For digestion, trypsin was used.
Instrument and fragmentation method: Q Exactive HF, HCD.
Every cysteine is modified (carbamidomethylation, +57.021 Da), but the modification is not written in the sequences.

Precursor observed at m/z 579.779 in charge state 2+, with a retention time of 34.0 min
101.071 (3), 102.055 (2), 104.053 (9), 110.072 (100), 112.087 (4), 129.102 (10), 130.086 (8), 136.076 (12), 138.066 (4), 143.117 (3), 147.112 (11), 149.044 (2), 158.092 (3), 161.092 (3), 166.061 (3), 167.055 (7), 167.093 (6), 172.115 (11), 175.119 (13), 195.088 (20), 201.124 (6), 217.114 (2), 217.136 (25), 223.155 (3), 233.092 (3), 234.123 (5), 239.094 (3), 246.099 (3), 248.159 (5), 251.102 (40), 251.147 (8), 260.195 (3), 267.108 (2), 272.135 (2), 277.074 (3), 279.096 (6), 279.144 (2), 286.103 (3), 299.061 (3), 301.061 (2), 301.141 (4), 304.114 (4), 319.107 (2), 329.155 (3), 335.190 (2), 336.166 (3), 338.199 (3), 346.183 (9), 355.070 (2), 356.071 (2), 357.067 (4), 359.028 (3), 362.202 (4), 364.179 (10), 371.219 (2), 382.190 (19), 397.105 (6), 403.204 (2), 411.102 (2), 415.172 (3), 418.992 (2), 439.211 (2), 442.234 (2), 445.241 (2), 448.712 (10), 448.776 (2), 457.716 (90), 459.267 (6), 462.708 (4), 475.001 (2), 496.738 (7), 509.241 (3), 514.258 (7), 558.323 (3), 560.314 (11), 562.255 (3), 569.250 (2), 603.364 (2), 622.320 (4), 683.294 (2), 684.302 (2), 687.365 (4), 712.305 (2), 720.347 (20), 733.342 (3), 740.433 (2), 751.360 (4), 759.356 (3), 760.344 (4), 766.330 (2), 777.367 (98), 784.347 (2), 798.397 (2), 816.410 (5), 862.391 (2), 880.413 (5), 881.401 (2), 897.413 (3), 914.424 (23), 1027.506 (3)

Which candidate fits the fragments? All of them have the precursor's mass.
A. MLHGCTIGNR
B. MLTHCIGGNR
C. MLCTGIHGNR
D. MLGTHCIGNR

The peptide is MLHGCTIGNR (A). The number of matched b and y ions is 12 for A, 7 for B, 6 for C and 8 for D.

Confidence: 0.99
Peak identities:
104.053: immonium M
110.072: immonium H
112.087: immonium R-NH3
158.092: y1-NH3
167.093: internal HG-CO
175.119: y1
195.088: internal HG
217.136: a2
223.155: internal LH-CO
251.147: internal LH
272.135: y2-NH3
319.107: internal GCT
329.155: y3-NH3
346.183: y3
364.179: b3-H2O
382.190: b3
439.211: b4
448.712: y8-H2O²⁺
457.716: y8²⁺
459.267: y4
514.258: y9²⁺
560.314: y5
720.347: y6
759.356: y7-H2O
760.344: y7-NH3
777.367: y7
914.424: y8
1027.506: y9